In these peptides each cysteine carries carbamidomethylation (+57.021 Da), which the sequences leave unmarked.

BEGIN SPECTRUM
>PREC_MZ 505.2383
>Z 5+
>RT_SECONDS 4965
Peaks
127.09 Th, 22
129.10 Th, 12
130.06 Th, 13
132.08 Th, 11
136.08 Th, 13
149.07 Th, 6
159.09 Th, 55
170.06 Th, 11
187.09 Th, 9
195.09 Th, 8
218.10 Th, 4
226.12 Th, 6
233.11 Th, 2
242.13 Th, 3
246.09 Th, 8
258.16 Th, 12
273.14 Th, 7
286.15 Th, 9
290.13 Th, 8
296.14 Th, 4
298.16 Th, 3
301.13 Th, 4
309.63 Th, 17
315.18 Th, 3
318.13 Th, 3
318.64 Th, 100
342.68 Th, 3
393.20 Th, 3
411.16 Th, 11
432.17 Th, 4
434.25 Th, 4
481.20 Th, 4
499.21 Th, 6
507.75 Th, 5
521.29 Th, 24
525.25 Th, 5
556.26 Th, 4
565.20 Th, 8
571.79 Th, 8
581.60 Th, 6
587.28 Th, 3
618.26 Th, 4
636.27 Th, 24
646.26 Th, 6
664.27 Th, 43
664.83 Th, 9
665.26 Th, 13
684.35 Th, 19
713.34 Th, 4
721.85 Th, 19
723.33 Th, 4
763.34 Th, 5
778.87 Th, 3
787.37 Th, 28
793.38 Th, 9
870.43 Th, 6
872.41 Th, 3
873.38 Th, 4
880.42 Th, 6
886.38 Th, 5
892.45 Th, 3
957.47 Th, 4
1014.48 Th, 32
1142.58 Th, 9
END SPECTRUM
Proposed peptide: HGTDD[Dehydrated]GVVWMNWKGSWYSMRK (prob. 0.75); HGTD[Dehydrated]DGVVWMNWKGSWYSMRK (prob. 0.10)
Species: Homo sapiens | Measured neutral mass: 2521.155 Da
Fragment assignments (best match): y(4) (521.29) | y(5) +Y (684.35) | y(5) 2+ (342.68) | y(6) +W (870.43) | y(7) +S (957.47) | y(8) +G (1014.48) | y(8) 2+ (507.75) | y(9) +K (1142.58) | y(9) 2+ (571.79) | y(10) 2+ +W (664.83) | y(11) 2+ +N (721.85) | y(12) 2+ +M (787.37) | y(12) 3+ (525.25) | y(13) 2+ +W (880.42) | y(13) 3+ (587.28) | b(2) +HG (195.09) | b(3) +T (296.14) | b(4) +D (411.16) | b(6) +D[Dehydrated]G (565.20) | b(7) +V (664.27) | b(8) +V (763.34) | y(1)-H2O (129.10) | y(11)-NH3 2+ (713.34) | y(12)-NH3 2+ (778.87) | b(7)-H2O (646.26) | a(7) (636.27) | internal MN (246.09) | internal VW-CO (258.16) | internal NW-CO (273.14) | internal VW (286.15) | internal WM-CO (290.13) | internal NW (301.13) | internal WK (315.18) | internal WM (318.13) | internal WMN (432.17) | immonium Y (136.08) | immonium W (159.09)

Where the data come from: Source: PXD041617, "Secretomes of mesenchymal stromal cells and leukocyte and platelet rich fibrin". In terms of species, the sample is from Homo sapiens. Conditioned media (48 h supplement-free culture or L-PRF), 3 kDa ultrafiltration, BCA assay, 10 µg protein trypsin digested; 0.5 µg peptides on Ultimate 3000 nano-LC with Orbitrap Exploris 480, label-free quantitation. Recorded for this sample: material: L-PRF conditioned medium; extract: conditioned medium, 3 kDa ultrafiltration. Proteolysis: trypsin. Fragmentation mode: HCD.